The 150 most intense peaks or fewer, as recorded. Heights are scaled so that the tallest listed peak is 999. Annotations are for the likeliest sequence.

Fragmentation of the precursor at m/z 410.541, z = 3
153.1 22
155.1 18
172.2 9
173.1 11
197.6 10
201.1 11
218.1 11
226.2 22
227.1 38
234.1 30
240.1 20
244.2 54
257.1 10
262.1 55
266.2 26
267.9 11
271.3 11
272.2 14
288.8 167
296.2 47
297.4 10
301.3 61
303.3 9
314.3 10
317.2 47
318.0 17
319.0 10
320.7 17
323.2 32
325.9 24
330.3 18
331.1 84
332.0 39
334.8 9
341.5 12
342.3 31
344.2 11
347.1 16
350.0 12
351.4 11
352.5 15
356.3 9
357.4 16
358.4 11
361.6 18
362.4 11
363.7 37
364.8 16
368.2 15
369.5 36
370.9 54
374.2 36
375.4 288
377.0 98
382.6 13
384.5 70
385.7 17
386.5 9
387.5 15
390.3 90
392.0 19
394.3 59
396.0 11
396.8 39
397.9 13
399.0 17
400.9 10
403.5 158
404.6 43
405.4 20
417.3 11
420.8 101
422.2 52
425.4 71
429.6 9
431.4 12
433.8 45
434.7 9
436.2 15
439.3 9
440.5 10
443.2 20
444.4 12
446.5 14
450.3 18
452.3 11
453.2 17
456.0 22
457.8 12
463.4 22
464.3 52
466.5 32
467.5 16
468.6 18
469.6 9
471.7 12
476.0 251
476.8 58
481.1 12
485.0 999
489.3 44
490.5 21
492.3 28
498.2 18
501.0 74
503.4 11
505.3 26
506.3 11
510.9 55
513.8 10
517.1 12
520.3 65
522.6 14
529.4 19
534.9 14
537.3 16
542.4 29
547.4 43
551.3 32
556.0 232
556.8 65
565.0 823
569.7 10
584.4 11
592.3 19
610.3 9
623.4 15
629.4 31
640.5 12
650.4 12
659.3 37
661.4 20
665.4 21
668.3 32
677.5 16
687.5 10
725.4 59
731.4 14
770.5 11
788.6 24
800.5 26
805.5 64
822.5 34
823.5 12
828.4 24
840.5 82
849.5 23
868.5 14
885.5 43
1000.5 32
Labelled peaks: 301.3 is y3 +GPK; 805.5 is y7; 403.5 is y7²⁺; 485.0 is y8²⁺ +Y; 565.0 is y9²⁺ +C[Carbamidomethyl]; 377.0 is y9³⁺; 262.1 is b2 +TC[Carbamidomethyl]; 542.4 is b9²⁺; 226.2 is y2-H2O; 234.1 is a2
Shortlist:
1. TC[Carbamidomethyl]YGRKYGPK (99%)
Monoisotopic mass: 1228.6023 Da | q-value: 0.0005 | Protein match: Cysteine and glycine-rich protein 3 (CSRP3, A0A6J0SQ70) | Measured neutral mass: 1228.601 Da | Order not fixed by the main ion series: G4-Y7, G8-P9

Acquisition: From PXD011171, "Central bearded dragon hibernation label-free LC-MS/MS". This sample is of Pogona vitticeps origin. Tissue homogenized in RIPA buffer with protease inhibitors, trypsin digestion, nanoLC C18 60 min gradient, Orbitrap Fusion Lumos positive DDA, HCD with ion-trap MS2, label-free quantification, Mascot search. Digestion: trypsin. Acquisition instrument: Orbitrap Fusion Lumos. Expect fragment mass errors of up to 0.5 m/z.